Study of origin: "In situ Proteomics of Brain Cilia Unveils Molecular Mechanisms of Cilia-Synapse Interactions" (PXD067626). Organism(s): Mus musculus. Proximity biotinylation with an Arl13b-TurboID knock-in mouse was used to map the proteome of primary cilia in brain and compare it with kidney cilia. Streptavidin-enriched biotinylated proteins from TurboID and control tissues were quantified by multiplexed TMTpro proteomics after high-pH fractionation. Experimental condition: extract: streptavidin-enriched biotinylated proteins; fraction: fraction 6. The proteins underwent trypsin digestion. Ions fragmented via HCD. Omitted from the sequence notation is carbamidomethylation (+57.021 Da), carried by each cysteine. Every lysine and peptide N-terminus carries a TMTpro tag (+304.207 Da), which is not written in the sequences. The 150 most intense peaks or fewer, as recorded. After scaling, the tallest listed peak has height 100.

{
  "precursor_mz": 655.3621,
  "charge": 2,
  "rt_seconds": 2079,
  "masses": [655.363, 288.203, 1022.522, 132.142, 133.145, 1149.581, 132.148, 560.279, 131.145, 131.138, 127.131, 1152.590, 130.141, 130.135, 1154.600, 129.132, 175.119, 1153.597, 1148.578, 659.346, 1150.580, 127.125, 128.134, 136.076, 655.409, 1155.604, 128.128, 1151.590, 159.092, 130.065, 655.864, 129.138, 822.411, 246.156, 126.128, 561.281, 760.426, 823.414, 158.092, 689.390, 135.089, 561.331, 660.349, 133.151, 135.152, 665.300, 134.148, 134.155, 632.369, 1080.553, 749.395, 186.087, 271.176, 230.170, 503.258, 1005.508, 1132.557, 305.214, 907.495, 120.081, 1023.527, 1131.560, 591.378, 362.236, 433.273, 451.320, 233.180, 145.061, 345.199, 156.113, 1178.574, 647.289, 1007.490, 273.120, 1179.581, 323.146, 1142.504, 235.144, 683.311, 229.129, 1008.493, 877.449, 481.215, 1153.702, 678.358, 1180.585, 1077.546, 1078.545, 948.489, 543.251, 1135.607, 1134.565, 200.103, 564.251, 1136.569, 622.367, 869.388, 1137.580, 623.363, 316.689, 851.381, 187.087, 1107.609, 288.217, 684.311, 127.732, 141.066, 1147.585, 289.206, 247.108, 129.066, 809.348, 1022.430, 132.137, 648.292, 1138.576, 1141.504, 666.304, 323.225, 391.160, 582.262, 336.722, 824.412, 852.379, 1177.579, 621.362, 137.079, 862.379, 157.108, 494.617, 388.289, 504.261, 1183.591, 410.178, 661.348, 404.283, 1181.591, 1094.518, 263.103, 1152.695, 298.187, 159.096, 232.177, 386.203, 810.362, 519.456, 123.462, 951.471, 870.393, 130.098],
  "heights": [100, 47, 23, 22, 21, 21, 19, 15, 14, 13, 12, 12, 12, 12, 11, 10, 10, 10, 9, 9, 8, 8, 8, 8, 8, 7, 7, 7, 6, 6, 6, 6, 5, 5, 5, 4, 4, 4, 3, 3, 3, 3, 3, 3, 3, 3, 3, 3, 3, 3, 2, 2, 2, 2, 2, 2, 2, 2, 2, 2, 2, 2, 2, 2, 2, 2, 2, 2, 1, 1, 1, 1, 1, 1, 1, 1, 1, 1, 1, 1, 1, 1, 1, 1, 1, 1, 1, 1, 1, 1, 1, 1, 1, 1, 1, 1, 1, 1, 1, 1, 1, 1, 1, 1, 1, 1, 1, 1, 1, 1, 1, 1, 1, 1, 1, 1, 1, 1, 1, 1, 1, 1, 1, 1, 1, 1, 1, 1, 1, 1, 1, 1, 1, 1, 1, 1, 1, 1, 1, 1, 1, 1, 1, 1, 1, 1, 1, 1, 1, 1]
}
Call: GAQAGAFDLR - high, 99%
PTMs: only the fixed ones; Molecular formula: C51[13C]7H93N15[15N]2O17; Calculated mass: 1308.7111 Da; Backbone bonds with an ion: 9 of 9; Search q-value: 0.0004; Taxon: Mus musculus; Neutral mass: 1308.710 Da; Order not fixed by the main ion series: none
Peaks accounted for:
* 120.081 = immonium F
* 126.128 = tag reporter
* 127.125 = tag reporter
* 127.131 = tag reporter
* 128.128 = tag reporter
* 128.134 = tag reporter
* 129.132 = tag reporter
* 129.138 = tag reporter
* 130.135 = tag reporter
* 130.141 = tag reporter
* 131.138 = tag reporter
* 131.145 = tag reporter
* 132.137 = tag reporter
* 132.142 = tag reporter
* 132.148 = tag reporter
* 133.145 = tag reporter
* 133.151 = tag reporter
* 134.148 = tag reporter
* 134.155 = tag reporter
* 135.152 = tag reporter
* 157.108 = y1-H2O
* 158.092 = y1-NH3
* 159.096 = y1-NH3 M+1
* 175.119 = y1
* 200.103 = int. AGA
* 271.176 = y2-NH3
* 288.203 = y2
* 289.206 = y2 M+1
* 305.214 = intact tag
* 362.236 = b1
* 386.203 = y3-NH3
* 391.160 = int. GAFD
* 433.273 = b2
* 561.331 = b3
* 632.369 = b4
* 655.363 = prec++
* 655.864 = prec++ M+1
* 678.358 = y6
* 689.390 = b5
* 749.395 = y7
* 760.426 = b6
* 877.449 = y8
* 907.495 = b7
* 948.489 = y9
* 1022.522 = b8
* 1023.527 = b8 M+1
* 1107.609 = a9
* 1135.607 = b9